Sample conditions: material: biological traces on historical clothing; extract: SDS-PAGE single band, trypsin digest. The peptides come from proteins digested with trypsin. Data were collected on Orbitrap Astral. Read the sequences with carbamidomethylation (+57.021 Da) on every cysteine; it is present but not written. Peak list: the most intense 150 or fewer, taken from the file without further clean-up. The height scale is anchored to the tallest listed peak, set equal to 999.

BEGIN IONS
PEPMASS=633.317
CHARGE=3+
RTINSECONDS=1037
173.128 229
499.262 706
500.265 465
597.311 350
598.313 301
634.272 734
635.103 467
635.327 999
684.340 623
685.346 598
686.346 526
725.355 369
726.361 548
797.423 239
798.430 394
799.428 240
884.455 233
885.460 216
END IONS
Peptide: RLGGDPETSTSISGDLHR
How sure: high
Other candidates: RLGGDPETSTSLSGDLHR (very low)
The I/L forms fit the peaks equally well.
Modified residues: none; Elemental formula: C77H128N26O30; Share of listed intensity explained: 39%; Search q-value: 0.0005; Residues whose order the peaks leave open: R1-D5, P6-E7, T8-T10, G14-R18
Assigned peaks (first sequence): 499.262 is b5; 500.265 is b5 13C; 597.311 is y5; 684.340 is y6; 725.355 is b7; 797.423 is y7; 884.455 is y8; 885.460 is y8 13C